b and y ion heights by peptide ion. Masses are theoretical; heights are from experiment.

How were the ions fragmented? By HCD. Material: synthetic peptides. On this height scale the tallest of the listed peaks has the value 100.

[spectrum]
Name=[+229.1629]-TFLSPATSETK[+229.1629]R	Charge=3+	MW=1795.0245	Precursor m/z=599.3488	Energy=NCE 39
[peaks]
#1 175.119|62 <y1>
#2 266.692|6 <y2²⁺>
#3 317.216|36 <y3²⁺>
#4 331.218|54 <b1>
#5 381.737|4 <y4²⁺>
#6 425.253|10 <y5²⁺>
#7 475.777|8 <y6²⁺>
#8 478.286|71 <b2>
#9 511.296|3 <y7²⁺>
#10 532.377|3 <y2>
#11 559.822|68 <y8²⁺>
#12 591.370|73 <b3>
#13 603.338|50 <y9²⁺>
#14 633.424|10 <y3>
#15 659.880|24 <y10²⁺>
#16 678.402|100 <b4>
#17 733.414|38 <y11²⁺>
#18 762.467|6 <y4>
#19 775.455|5 <b5>
#20 811.464|22 <b11²⁺>
#21 846.492|16 <b6>
#22 849.499|11 <y5>
#23 947.540|4 <b7>
#24 950.547|9 <y6>
#25 1021.584|7 <y7>
#26 1034.572|2 <b8>
#27 1118.637|39 <y8>
#28 1163.615|4 <b9>
#29 1205.669|22 <y9>
#30 1318.753|4 <y10>

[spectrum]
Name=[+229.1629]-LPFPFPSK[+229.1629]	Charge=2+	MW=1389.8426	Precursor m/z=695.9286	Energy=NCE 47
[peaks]
#1 343.254|49 <b1>
#2 376.276|29 <y1>
#3 440.307|10 <b2>
#4 463.308|15 <y2>
#5 560.361|100 <y3>
#6 587.375|8 <b3>
#7 707.429|16 <y4>
#8 804.482|18 <y5>
#9 831.497|1 <b5>
#10 951.550|3 <y6>
#11 1048.603|2 <y7>

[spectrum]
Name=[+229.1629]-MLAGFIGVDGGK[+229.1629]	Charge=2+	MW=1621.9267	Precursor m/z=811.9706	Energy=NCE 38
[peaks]
#1 361.211|76 <b1>
#2 376.276|25 <y1>
#3 433.297|13 <y2>
#4 474.295|60 <b2>
#5 490.319|100 <y3>
#6 545.332|42 <b3>
#7 602.353|36 <b4>
#8 605.346|32 <y4>
#9 704.414|9 <y5>
#10 749.422|46 <b5>
#11 761.435|48 <y6>
#12 862.506|23 <b6>
#13 874.520|22 <y7>
#14 919.527|12 <b7>
#15 1018.596|7 <b8>
#16 1021.588|7 <y8>
#17 1078.609|21 <y9>
#18 1133.623|16 <b9>
#19 1149.646|13 <y10>
#20 1262.731|9 <y11>

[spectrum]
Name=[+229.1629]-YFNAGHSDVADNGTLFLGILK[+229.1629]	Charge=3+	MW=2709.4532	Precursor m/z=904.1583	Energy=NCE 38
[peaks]
#1 376.276|56 <y1>
#2 393.234|6 <b1>
#3 460.235|19 <b6²⁺>
#4 489.360|49 <y2>
#5 503.751|10 <b7²⁺>
#6 540.302|4 <b2>
#7 561.264|100 <b8²⁺>
#8 602.444|14 <y3>
#9 610.799|26 <b9²⁺>
#10 646.317|17 <b10²⁺>
#11 654.345|11 <b3>
#12 659.465|77 <y4>
#13 703.831|25 <b11²⁺>
#14 725.382|13 <b4>
#15 760.852|14 <b12²⁺>
#16 772.549|38 <y5>
#17 782.403|32 <b5>
#18 789.363|14 <b13²⁺>
#19 839.887|7 <b14²⁺>
#20 896.429|5 <b15²⁺>
#21 919.462|6 <b6>
#22 919.618|22 <y6>
#23 1006.494|3 <b7>
#24 1032.702|9 <y7>
#25 1121.521|8 <b8>
#26 1133.750|2 <y8>
#27 1220.590|3 <b9>
#28 1291.627|4 <b10>

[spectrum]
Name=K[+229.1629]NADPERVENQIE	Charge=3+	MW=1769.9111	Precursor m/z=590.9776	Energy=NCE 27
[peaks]
#1 148.060|15 <y1>
#2 236.658|1 <b2²⁺>
#3 261.145|10 <y2>
#4 272.176|3 <b3²⁺>
#5 329.690|16 <b4²⁺>
#6 472.308|10 <b2>
#7 543.345|5 <b3>
#8 557.280|2 <y9²⁺>
#9 570.322|5 <b8²⁺>
#10 634.843|11 <b9²⁺>
#11 658.372|18 <b4>
#12 691.865|17 <b10²⁺>
#13 755.894|100 <b11²⁺>
#14 812.436|20 <b12²⁺>
#15 1113.553|3 <y9>

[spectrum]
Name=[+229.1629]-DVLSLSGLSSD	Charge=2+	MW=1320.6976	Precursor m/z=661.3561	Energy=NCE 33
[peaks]
#1 134.045|6 <y1>
#2 221.077|27 <y2>
#3 308.109|20 <y3>
#4 444.266|12 <b2>
#5 557.350|28 <b3>
#6 565.246|2 <y6>
#7 644.382|45 <b4>
#8 757.466|31 <b5>
#9 844.498|29 <b6>
#10 901.519|100 <b7>
#11 1014.603|33 <b8>
#12 1101.635|8 <b9>

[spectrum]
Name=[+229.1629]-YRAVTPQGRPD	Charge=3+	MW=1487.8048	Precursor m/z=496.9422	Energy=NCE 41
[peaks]
#1 231.098|64 <y2>
#2 275.171|29 <b2²⁺>
#3 310.690|9 <b3²⁺>
#4 335.169|11 <y6²⁺>
#5 360.224|7 <b4²⁺>
#6 387.199|3 <y3>
#7 393.234|13 <b1>
#8 410.748|22 <b5²⁺>
#9 444.220|21 <y4>
#10 459.274|6 <b6²⁺>
#11 523.303|18 <b7²⁺>
#12 548.797|4 <y10²⁺>
#13 549.335|3 <b2>
#14 551.814|19 <b8²⁺>
#15 572.279|26 <y5>
#16 620.372|5 <b3>
#17 669.331|100 <y6>
#18 719.440|4 <b4>
#19 770.379|17 <y7>
#20 820.488|6 <b5>
#21 869.448|13 <y8>
#22 940.485|14 <y9>
#23 1102.621|2 <b8>

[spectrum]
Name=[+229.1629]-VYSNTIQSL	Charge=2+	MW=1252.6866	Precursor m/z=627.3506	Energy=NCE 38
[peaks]
#1 132.102|19 <y1>
#2 219.134|21 <y2>
#3 329.239|18 <b1>
#4 347.193|6 <y3>
#5 492.302|21 <b2>
#6 561.324|6 <y5>
#7 579.334|22 <b3>
#8 675.367|3 <y6>
#9 693.377|54 <b4>
#10 794.425|100 <b5>
#11 907.509|22 <b6>
#12 1035.567|6 <b7>